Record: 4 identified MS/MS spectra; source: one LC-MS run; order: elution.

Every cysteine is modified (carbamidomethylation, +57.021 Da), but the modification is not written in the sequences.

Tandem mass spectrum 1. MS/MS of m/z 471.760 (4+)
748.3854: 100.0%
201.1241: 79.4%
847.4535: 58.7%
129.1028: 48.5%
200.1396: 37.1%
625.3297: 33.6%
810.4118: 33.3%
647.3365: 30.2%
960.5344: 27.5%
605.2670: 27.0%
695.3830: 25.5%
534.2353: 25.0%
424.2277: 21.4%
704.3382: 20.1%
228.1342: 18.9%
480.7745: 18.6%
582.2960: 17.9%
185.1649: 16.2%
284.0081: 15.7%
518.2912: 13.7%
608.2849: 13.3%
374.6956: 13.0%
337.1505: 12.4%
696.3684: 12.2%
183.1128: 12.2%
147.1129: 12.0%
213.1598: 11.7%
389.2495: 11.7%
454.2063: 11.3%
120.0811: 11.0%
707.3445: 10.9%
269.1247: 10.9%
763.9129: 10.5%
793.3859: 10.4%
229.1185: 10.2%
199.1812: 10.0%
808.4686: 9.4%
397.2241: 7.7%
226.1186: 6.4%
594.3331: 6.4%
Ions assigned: 147.11 [y1 +K] | 389.25 [y3 +NK] | 518.29 [y4 +E] | 647.34 [y5 +E] | 748.39 [y6 +T] | 374.70 [y6²⁺] | 847.45 [y7 +V] | 424.23 [y7²⁺] | 960.53 [y8 +L] | 480.77 [y8²⁺] | 594.33 [y10²⁺ +NI] | 763.91 [y14²⁺] | 229.12 [b2 +DL] | 625.33 [b6] | 696.37 [b7 +A] | 810.41 [b8 +N] | 129.10 [y1-H2O] | 793.39 [b8-NH3] | 201.12 [a2] | 185.16 [internal LV-CO] | 200.14 [internal NI-CO] | 213.16 [internal LV] | 228.13 [internal NI] | 269.12 [internal PNG] | 454.21 [internal PNGAN]
Leading candidate: DLKPNGANILVTEENKK as its M+1 isotope (confidence 85%)

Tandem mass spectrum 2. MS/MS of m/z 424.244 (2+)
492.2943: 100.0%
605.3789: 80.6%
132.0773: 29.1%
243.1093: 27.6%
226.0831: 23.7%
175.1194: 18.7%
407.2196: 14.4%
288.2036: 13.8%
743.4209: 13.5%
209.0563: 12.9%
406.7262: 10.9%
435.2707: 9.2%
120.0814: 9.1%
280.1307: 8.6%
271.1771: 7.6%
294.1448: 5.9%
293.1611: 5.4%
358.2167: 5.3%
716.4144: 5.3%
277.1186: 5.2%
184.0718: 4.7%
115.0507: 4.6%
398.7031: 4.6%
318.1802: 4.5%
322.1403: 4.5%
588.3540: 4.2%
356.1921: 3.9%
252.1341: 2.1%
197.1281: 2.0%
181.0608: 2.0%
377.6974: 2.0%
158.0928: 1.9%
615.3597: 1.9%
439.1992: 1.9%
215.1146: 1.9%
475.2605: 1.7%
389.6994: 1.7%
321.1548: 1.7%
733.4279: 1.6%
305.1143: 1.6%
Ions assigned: 175.12 [y1 +R] | 288.20 [y2 +L] | 435.27 [y3 +F] | 492.29 [y4 +G] | 605.38 [y5 +L] | 243.11 [b2 +NQ] | 356.19 [b3 +L] | 158.09 [y1-NH3] | 271.18 [y2-NH3] | 588.35 [y5-NH3] | 716.41 [y6-NH3] | 226.08 [b2-NH3] | 215.11 [a2] | 318.18 [internal LGF] | 120.08 [immonium F]
Leading candidate: NQLGFLR (confidence 99%)

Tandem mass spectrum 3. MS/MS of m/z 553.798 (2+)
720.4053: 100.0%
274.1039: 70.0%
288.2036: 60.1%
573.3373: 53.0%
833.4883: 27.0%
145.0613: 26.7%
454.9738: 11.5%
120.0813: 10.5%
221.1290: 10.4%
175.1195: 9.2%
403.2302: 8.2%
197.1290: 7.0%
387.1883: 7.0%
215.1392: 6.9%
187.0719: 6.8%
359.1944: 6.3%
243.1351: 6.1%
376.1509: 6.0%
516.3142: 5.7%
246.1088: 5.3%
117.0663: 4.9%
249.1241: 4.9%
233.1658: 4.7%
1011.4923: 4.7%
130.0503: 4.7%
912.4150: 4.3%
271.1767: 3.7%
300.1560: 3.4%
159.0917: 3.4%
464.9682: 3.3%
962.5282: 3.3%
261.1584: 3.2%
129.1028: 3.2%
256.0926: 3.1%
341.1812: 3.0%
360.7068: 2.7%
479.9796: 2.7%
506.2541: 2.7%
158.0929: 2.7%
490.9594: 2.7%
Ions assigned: 175.12 [y1 +R] | 288.20 [y2 +L] | 403.23 [y3 +D] | 516.31 [y4 +I] | 573.34 [y5 +G] | 720.41 [y6 +F] | 360.71 [y6²⁺] | 833.49 [y7 +I] | 962.53 [y8 +E] | 145.06 [b2 +SG] | 274.10 [b3 +E] | 387.19 [b4 +I] | 158.09 [y1-NH3] | 271.18 [y2-NH3] | 256.09 [b3-H2O] | 117.07 [a2] | 246.11 [a3] | 359.19 [a4] | 187.07 [internal GE] | 215.14 [internal EI-CO] | 233.17 [internal IF-CO] | 243.14 [internal EI] | 261.16 [internal IF] | 300.16 [internal GEI] | 120.08 [immonium F]
Leading candidate: SGEIFGIDLR (confidence 99%)

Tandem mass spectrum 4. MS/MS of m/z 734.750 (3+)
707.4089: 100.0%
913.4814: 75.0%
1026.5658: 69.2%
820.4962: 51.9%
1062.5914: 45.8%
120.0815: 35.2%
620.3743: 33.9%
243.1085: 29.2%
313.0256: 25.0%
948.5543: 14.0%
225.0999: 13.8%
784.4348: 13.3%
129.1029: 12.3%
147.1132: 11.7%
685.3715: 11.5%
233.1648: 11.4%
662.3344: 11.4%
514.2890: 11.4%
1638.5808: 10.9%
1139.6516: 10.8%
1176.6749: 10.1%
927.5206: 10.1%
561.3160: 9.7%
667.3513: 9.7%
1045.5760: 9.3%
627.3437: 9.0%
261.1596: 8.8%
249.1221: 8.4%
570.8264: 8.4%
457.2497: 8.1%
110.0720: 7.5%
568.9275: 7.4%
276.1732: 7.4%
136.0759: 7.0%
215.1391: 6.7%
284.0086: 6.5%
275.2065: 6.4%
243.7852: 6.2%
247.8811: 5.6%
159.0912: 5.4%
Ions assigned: 147.11 [y1 +K] | 275.21 [y2 +K] | 620.37 [y5 +PTF] | 707.41 [y6 +S] | 820.50 [y7 +I] | 948.55 [y8 +Q] | 1062.59 [y9 +N] | 927.52 [y16²⁺] | 261.16 [b2 +FL] | 685.37 [b6] | 784.43 [b7 +V] | 913.48 [b8 +E] | 457.25 [b8²⁺] | 1026.57 [b9 +L] | 1139.65 [b10 +L] | 627.34 [b11²⁺ +N] | 129.10 [y1-H2O] | 1045.58 [y9-NH3] | 667.35 [b6-H2O] | 561.32 [b10-H2O²⁺] | 233.16 [a2] | 225.10 [internal SH] | 243.11 [internal NQ] | 249.12 [internal TF] | 276.17 [internal FK] | 110.07 [immonium H] | 120.08 [immonium F]
Leading candidate: FLSHSLVELLNQISPTFKK as its M+1 isotope (confidence 90%)

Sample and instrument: Source organism: Homo sapiens. Cleaved with trypsin. Precursor fragmentation: HCD.